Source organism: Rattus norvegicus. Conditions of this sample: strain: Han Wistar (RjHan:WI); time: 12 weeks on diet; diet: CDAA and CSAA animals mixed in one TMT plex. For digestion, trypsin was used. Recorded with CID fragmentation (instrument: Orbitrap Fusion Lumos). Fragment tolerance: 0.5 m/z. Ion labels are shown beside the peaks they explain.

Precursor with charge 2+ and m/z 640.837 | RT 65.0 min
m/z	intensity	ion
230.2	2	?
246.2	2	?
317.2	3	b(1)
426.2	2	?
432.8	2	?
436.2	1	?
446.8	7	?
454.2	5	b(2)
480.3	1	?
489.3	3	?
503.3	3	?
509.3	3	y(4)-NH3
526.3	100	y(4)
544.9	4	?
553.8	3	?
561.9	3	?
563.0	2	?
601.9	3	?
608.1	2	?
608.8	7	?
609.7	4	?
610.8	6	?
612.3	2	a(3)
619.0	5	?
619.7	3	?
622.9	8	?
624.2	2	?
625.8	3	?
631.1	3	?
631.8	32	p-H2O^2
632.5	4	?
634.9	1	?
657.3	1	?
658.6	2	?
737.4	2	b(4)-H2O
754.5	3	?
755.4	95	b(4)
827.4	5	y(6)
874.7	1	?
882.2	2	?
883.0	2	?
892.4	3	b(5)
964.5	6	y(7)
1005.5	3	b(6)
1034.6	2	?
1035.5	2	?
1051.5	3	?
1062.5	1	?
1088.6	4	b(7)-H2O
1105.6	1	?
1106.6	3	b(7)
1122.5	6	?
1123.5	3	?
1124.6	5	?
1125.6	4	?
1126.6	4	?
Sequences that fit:
* [TMT6plex]-SHWDHITR: 0.99
PTMs: a TMT 6/10/11-plex tag on the N-terminus | Monoisotopic mass: 1279.6625 Da | Intensity explained: 67% | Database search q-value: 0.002 | From protein: Enoyl-CoA hydratase, mitochondrial (Echs1, P14604) | Residues: 118-125 | Protein's organism: Rattus norvegicus | Neutral mass: 1279.659 Da | Residues the ladder does not order: W3-D4